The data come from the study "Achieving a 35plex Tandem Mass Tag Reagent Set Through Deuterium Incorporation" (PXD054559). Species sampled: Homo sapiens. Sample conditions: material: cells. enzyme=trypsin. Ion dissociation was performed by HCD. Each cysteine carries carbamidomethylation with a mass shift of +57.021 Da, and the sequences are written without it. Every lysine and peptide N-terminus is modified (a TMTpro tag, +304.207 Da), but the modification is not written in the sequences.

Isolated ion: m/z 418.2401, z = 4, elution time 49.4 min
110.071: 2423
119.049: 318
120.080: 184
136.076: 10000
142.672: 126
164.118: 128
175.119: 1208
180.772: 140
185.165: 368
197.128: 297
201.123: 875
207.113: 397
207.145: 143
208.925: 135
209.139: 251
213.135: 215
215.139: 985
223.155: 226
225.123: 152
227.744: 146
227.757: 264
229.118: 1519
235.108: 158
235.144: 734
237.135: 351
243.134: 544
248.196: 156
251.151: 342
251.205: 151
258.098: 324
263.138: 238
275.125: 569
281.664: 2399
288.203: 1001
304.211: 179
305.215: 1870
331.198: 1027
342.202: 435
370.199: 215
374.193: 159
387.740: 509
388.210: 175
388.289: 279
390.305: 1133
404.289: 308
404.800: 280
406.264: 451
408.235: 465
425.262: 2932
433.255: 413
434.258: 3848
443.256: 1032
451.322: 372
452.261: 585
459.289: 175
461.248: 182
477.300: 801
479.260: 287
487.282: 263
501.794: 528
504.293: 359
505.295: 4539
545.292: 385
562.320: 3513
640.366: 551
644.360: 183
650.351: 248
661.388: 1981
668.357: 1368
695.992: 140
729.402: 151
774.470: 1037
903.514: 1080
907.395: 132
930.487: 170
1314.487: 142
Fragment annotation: 175.119 = y1 +R | 288.203 = y2 +I | 425.262 = y3 +H | 213.135 = y3++ | 562.320 = y4 +H | 281.664 = y4++ | 661.388 = y5 +V | 331.198 = y5++ | 774.470 = y6 +L | 387.740 = y6++ | 903.514 = y7 +E | 452.261 = y7++ | 501.794 = y8++ +V | 434.258 = b1 +E | 505.295 = b2 +A | 668.357 = b3 +Y | 408.235 = y3-NH3 | 545.292 = y4-NH3 | 644.360 = y5-NH3 | 443.256 = y7-H2O++ | 487.282 = b2-H2O | 650.351 = b3-H2O | 406.264 = a1 | 477.300 = a2 | 640.366 = a3 | 201.123 = internal VE-CO | 207.113 = internal AY-CO | 209.139 = internal VH-CO | 215.139 = internal EL-CO | 223.155 = internal HI-CO | 225.123 = internal EL-H2O | 229.118 = internal VE | 235.108 = internal AY | 235.144 = internal YV-CO | 237.135 = internal VH | 243.134 = internal EL | 251.151 = internal HI | 263.138 = internal YV | 275.125 = internal HH | 342.202 = internal VEL | 374.193 = internal VHH | 388.210 = internal HHI | 479.260 = internal ELVH | 110.071 = immonium H | 136.076 = immonium Y | 305.215 = tag ion
ID: EAYVELVHHIR, 99%
Mods: only the fixed ones
Elemental formula: C70[13C]7H121N19[15N]2O20
Monoisotopic mass: 1668.9272 Da
Precursor error: +2.4 ppm
Backbone bonds with an ion: 10 of 10
Species: Homo sapiens
Residues whose order the peaks leave open: none